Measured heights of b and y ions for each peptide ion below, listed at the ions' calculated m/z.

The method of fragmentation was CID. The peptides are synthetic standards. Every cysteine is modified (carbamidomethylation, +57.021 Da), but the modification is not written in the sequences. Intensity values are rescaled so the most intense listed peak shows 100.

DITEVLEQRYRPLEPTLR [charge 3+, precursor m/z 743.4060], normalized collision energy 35
229.118=1 <b2>,330.166=4 <b3>,413.245=3 <y7 2+>,459.209=6 <b4>,486.303=48 <y4>,
491.296=3 <y8 2+>,558.277=6 <b5>,572.827=13 <y9 2+>,615.346=3 <y5>,650.878=3 <y10 2+>,
671.361=4 <b6>,702.367=43 <b11 2+>,714.907=52 <y11 2+>,728.430=28 <y6>,750.894=1 <b12 2+>,
779.428=3 <y12 2+>,800.404=3 <b7>,807.436=6 <b13 2+>,825.483=40 <y7>,835.970=6 <y13 2+>,
871.957=100 <b14 2+>,885.505=4 <y14 2+>,920.484=6 <b15 2+>,928.462=3 <b8>,950.026=1 <y15 2+>,
971.007=28 <b16 2+>,1000.550=9 <y16 2+>,1027.549=36 <b17 2+>,1084.563=4 <b9>,1247.627=1 <b10>

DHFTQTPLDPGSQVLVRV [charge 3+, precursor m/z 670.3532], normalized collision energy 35
274.187=27 <y2>,357.237=2 <y6 2+>,373.256=22 <y3>,400.162=2 <b3>,414.188=4 <b7 2+>,
470.730=8 <b8 2+>,477.790=71 <y9 2+>,486.340=26 <y4>,528.243=27 <b9 2+>,535.304=10 <y10 2+>,
576.770=6 <b10 2+>,585.408=14 <y5>,591.846=6 <y11 2+>,605.280=4 <b11 2+>,629.268=8 <b5>,
640.372=26 <y12 2+>,648.796=12 <b12 2+>,690.896=4 <y13 2+>,712.826=10 <b13 2+>,713.467=14 <y6>,
730.315=29 <b6>,762.360=51 <b14 2+>,800.499=4 <y7>,805.449=2 <y15 2+>,818.902=33 <b15 2+>,
868.436=100 <b16 2+>,940.452=10 <b8>,946.487=26 <b17 2+>,947.513=4 <y17 2+>,954.573=29 <y9>,
1055.479=39 <b9>,1069.600=2 <y10>

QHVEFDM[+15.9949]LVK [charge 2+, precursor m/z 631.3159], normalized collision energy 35
506.301=33 <y4>,621.328=33 <y5>,768.396=67 <y6>,897.439=100 <y7>,996.507=100 <y8>

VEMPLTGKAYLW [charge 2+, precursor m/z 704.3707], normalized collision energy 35
205.097=8 <y1>,229.118=22 <b2>,318.181=14 <y2>,360.159=15 <b3>,457.212=2 <b4>,
476.269=3 <y8 2+>,481.245=2 <y3>,524.795=28 <y9 2+>,545.784=4 <b10 2+>,552.282=2 <y4>,
570.296=6 <b5>,590.315=100 <y10 2+>,602.326=31 <b11 2+>,654.836=2 <y11 2+>,671.343=14 <b6>,
680.377=4 <y5>,728.365=3 <b7>,737.398=24 <y6>,838.446=15 <y7>,856.460=3 <b8>,
927.497=7 <b9>,951.530=5 <y8>,1048.583=97 <y9>,1090.560=26 <b10>,1179.623=15 <y10>,
1203.644=59 <b11>

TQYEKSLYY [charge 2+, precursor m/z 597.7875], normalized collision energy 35
182.081=13 <y1>,230.114=34 <b2>,345.145=31 <y2>,393.177=8 <b3>,458.229=1 <y3>,
507.251=18 <b8 2+>,522.219=9 <b4>,545.261=2 <y4>,547.264=3 <y8 2+>,650.314=4 <b5>,
673.356=8 <y5>,737.346=3 <b6>,802.398=17 <y6>,850.430=38 <b7>,965.461=100 <y7>,
1013.494=63 <b8>